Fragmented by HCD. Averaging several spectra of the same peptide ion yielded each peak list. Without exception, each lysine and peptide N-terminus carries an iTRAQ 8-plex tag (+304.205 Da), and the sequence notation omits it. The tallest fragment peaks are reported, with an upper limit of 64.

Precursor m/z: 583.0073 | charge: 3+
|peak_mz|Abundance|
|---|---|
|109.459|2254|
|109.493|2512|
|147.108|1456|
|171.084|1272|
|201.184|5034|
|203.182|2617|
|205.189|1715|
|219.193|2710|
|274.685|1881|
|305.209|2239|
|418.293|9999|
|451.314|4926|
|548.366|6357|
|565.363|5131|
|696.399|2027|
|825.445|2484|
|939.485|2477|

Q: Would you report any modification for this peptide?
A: No, none.

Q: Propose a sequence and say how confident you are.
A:
1. IFMENFLPK, very strong

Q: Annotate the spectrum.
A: 274.685 y2^2, 305.209 whole tag, 418.293 b1, 451.314 y1, 548.366 y2, 565.363 b2, 696.399 b3, 825.445 b4, 939.485 b5

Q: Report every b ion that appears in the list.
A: b1, b2, b3, b4 and b5.